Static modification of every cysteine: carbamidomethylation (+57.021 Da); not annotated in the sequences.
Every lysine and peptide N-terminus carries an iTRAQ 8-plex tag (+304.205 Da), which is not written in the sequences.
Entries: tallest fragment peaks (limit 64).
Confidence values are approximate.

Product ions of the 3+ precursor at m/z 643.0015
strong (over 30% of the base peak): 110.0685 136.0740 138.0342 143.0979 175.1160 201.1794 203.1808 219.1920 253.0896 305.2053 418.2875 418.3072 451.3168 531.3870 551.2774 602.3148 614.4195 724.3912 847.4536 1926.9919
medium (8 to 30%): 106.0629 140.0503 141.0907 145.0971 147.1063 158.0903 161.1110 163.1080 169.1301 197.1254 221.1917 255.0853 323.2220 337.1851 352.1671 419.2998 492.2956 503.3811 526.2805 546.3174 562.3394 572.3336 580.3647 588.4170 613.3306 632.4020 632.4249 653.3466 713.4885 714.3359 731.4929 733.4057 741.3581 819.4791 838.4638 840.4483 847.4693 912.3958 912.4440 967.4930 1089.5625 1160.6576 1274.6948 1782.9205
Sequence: RQEEIENAMYLAR, probability 90%
PTMs: only the fixed ones
Monoisotopic mass: 1925.9936 Da
Precursor mass error: -5.7 ppm
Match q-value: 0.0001
Precursor neutral mass: 1925.983 Da
Residues the ladder does not order: R1-E4, I5-E6, M9-A12
Ions assigned: 175.1160 [y1], 653.3466 [y5], 724.3912 [y6], 847.4536 [b4], 1089.5625 [b6], 602.3148 [b7^2], 158.0903 [y1-NH3], 1926.9919 [parent], 136.0740 [Y immonium]

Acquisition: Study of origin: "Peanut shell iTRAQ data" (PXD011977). Organism of origin: Arachis hypogaea. Sample conditions: run type: fraction series; material: shell; extract: high-pH reversed-phase peptide fraction; itraq channels: mixed treatment conditions. The peptides come from proteins digested with trypsin. Instrument of acquisition: TripleTOF 5600.